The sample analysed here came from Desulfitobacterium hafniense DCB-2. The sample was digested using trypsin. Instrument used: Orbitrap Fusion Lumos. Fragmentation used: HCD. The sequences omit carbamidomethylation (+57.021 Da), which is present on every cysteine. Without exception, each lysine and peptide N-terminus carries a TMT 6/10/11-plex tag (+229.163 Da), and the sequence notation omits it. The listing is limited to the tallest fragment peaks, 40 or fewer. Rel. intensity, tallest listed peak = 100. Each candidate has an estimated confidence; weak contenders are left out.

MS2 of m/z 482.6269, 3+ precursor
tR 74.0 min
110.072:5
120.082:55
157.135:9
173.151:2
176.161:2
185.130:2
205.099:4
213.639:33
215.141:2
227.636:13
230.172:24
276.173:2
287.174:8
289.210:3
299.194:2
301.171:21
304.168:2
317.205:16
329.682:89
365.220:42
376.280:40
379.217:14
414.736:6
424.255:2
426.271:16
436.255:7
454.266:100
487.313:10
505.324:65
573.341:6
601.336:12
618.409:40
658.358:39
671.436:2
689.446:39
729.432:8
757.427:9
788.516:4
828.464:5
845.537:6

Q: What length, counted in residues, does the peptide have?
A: Its length is 9 residues.

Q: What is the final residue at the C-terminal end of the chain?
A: Lysine, symbol K.

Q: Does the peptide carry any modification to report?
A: No, there is none to report.

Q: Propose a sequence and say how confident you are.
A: SHFGVALEK (0.99)

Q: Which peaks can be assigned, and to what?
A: 454.266 -> b2 | 329.682 -> b4(2+) | 505.324 -> y2 | 120.082 -> imm F | 618.409 -> y3 | 376.280 -> y1 | 658.358 -> b4 | 689.446 -> y4 | 230.172 -> intact tag | 301.171 -> b3(2+) | 426.271 -> a2 | 317.205 -> b1 | 379.217 -> b5(2+) | 227.636 -> b2(2+) | 601.336 -> b3 | 487.313 -> y2-H2O | 157.135 -> internal-AL-CO | 757.427 -> b5 | 729.432 -> a5 | 436.255 -> b2-H2O | 845.537 -> y6 | 573.341 -> a3 | 414.736 -> b6(2+) | 110.072 -> imm H | 828.464 -> b6 | 205.099 -> internal-FG | 788.516 -> y5 | 289.210 -> a1 | 185.130 -> internal-AL | 304.168 -> internal-FGV | 671.436 -> y4-H2O

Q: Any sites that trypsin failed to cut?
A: Count: 0.

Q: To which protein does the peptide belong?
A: histidine kinase (Dhaf_2939, B8FYN9), residues 40 to 48.

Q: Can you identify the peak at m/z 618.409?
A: m/z 618.409 is labelled y3, which refers to the last 3 residues (LEK), charge 1+.

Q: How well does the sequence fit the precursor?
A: Theory gives m/z 482.6221; the error is then +10.0 ppm.